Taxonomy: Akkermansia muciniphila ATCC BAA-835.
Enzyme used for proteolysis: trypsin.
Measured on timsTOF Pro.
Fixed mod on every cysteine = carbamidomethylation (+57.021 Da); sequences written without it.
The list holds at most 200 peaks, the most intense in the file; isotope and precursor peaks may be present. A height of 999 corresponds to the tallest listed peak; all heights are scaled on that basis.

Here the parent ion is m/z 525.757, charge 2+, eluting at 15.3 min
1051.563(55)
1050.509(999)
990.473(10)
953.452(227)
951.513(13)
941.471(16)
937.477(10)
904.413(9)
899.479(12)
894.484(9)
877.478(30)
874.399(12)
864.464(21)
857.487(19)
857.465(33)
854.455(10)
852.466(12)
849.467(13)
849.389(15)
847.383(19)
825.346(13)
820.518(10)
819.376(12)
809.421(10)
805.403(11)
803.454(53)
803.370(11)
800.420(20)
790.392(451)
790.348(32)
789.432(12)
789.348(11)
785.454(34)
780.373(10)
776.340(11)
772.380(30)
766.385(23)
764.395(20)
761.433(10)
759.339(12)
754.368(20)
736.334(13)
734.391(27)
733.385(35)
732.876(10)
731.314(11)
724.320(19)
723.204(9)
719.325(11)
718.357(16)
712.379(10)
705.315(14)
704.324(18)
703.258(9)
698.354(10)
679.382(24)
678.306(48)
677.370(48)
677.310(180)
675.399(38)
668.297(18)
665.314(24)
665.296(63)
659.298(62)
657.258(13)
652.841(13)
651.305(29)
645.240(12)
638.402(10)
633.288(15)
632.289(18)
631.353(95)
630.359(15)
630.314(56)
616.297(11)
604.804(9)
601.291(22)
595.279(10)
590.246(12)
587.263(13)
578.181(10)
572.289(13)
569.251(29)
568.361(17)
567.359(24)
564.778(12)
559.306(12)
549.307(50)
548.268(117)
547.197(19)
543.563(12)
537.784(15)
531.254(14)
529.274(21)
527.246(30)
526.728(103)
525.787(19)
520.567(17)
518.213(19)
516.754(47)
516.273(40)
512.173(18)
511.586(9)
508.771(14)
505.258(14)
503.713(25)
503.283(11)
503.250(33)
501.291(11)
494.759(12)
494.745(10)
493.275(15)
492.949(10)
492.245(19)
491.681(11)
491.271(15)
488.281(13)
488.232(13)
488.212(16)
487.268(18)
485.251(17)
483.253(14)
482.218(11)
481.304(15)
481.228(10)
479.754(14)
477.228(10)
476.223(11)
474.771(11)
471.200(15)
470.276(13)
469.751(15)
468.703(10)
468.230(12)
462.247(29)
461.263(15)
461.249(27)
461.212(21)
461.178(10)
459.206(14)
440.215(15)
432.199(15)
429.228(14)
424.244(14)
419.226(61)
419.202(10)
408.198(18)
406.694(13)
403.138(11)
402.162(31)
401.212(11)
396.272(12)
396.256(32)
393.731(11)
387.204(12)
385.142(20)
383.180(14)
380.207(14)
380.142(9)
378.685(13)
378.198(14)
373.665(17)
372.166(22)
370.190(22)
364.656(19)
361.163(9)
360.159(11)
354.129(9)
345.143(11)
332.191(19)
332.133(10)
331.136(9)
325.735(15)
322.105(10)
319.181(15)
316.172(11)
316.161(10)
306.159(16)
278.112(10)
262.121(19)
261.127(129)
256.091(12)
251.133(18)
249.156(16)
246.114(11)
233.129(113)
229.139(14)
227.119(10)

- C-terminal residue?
  Lysine [K].

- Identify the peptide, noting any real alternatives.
  * PYLEESGAGK (99%)

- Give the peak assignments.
  a2 (233.13), b2 (261.13), y4 (332.19), int. ESGA (345.14), y5-H2O (401.21), y5 (419.23), int. LEES (459.21), y9-H2O++ (468.23), b4 (503.25), prec-H2O++ (516.75), y6 (548.27), b5 (632.29), y7-H2O (659.30), y7 (677.31), b6 (719.33), y8-H2O (772.38), b7 (776.34), y8 (790.39), b8 (847.38), b9 (904.41), y9 (953.45), prec (1050.51)

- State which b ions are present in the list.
  b2, b4, b5, b6, b7, b8 and b9.